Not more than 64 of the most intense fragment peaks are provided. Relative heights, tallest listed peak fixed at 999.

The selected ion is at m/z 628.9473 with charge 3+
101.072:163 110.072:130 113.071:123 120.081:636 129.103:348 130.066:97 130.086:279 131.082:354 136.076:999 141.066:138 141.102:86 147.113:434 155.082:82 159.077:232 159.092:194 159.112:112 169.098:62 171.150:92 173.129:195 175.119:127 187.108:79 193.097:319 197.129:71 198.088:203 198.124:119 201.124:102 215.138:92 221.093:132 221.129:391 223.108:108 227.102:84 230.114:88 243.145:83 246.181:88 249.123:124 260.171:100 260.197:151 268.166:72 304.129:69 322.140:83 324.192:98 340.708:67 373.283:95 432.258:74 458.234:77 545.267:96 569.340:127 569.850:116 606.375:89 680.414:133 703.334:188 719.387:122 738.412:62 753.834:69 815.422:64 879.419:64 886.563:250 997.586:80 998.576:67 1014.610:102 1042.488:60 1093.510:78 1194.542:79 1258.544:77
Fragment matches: 147.113 y1; 246.181 y2; 432.258 y3; 879.419 y6; 1042.488 y7; 1258.544 y9; 753.834 y11++; 159.077 b2; 129.103 y1-H2O; 130.086 y1-NH3; 815.422 y6-CH4SO; 1093.510 y8-CH4SO; 141.066 b2-H2O; 198.088 b3-H2O; 131.082 a2; 193.097 GY-CO internal; 221.093 GY internal; 221.129 TF-CO internal; 249.123 TF internal; 304.129 GYT-H2O internal; 322.140 GYT internal; 110.072 immonium H; 120.081 immonium F; 136.076 immonium Y; 159.092 immonium W
Sequences that fit: {"ASGYTFTDYYM(ox)HWVK": 0.99}
Modifications: oxidation on M11 | Calculated monoisotopic mass: 1883.8189 Da | Precursor mass error: +0.6 ppm | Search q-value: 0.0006

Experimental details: The protein sample was treated with trypsin for digestion. Precursors were fragmented using HCD; instrument: Q Exactive HF.